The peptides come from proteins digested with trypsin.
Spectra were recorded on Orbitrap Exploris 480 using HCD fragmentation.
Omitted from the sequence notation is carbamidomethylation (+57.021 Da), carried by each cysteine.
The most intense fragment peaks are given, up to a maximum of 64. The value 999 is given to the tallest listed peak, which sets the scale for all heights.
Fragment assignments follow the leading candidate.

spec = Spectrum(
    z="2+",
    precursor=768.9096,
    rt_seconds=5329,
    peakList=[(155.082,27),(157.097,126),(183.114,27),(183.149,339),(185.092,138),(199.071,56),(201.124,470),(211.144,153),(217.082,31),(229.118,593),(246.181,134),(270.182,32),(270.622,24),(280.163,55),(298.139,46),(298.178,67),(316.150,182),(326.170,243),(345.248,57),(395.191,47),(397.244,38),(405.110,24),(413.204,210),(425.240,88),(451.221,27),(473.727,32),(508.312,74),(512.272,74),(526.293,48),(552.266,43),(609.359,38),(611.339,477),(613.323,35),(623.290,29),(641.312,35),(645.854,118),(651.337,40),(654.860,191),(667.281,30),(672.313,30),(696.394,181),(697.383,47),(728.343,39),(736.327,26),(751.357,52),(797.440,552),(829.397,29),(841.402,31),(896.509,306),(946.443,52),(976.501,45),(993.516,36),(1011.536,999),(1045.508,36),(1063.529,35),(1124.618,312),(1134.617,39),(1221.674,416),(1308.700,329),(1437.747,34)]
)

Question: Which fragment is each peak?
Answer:
157.097 → internal SP-CO
183.149 → internal PI-CO
185.092 → internal SP
199.071 → internal ES-H2O
201.124 → a2+
211.144 → internal PI
217.082 → internal ES
229.118 → b2+
246.181 → y2+
280.163 → internal SPI-H2O
298.139 → b3-H2O+
298.178 → internal SPI
316.150 → b3+
326.170 → internal PID
345.248 → y3+
395.191 → b4-H2O+
413.204 → b4+
425.240 → internal PIDV
451.221 → internal STYV
508.312 → y4+
609.359 → y5+
611.339 → y11++
613.323 → a6+
641.312 → b6+
645.854 → y12-H2O++
654.860 → y12++
696.394 → y6+
797.440 → y7+
896.509 → y8+
993.516 → y9-H2O+
1011.536 → y9+
1124.618 → y10+
1221.674 → y11+
1308.700 → y12+
1437.747 → y13+

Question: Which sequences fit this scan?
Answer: VESPIDVTSTYVVK
Confidence: confident, 99%

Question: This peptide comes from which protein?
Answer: Vitellogenin (RvY_01073-1, A0A1D1UL42, Ramazzottius varieornatus), residues 1638 to 1651.

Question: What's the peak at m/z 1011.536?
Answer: At m/z 1011.536: y9+, corresponding to the last 9 residues (DVTSTYVVK), charge 1+.

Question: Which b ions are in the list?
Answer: b2, b3, b4 and b6.

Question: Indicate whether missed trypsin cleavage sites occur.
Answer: No site was missed.